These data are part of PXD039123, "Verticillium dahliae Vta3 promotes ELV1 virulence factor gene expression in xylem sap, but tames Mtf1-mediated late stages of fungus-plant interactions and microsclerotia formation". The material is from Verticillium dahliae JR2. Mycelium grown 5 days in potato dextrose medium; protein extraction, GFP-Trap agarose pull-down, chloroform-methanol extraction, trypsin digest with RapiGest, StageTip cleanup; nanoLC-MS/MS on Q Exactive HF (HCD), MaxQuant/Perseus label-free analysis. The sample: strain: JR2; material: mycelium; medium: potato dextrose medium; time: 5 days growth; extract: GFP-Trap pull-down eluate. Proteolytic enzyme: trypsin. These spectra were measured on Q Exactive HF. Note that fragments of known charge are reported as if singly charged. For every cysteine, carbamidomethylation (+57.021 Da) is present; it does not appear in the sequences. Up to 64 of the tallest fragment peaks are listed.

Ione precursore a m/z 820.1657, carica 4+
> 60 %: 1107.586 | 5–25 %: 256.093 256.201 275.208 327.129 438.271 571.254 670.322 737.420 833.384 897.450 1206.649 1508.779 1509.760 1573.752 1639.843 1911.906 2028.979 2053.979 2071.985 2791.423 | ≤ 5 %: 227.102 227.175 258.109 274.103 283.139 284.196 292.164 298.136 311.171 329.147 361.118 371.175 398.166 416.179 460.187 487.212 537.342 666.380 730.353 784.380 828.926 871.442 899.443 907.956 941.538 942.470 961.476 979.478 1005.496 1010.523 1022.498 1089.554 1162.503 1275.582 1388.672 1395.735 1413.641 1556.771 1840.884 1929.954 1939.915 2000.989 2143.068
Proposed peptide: AAADSAPEANLLIIANPVNSTVPICAEVYKK, carrying a calcium ion in place of two protons (+37.947 Da) at an undetermined site
Assignment confidence: high
Source protein: Malate dehydrogenase (BJF96_g5591, A0A2J8CJ05); Position in protein: 122-152; Species: Verticillium dahliae; Neutral mass: 3276.634 Da
Fragment annotation:
1107.59: y9
1573.75: b16
897.45: y7
670.32: PICAEV internal
2053.98: b21-H2O
571.25: PICAE internal
256.09: ADS-H2O internal
2071.99: b21
438.27: y3
2791.42: y25
1206.65: y10
275.21: y2
737.42: y6
1508.78: y13
258.11: AAD internal
274.10: ADS internal
361.12: CAE internal
1162.50: b12
371.18: PIC internal
292.16: YK internal
416.18: b5
1275.58: b13
1010.52: y8
460.19: CAEV internal
329.15: b4
537.34: y4
666.38: y5
283.14: ANP internal
311.17: NPV internal
398.17: b5-H2O
1388.67: b14
227.18: LL internal
487.21: b6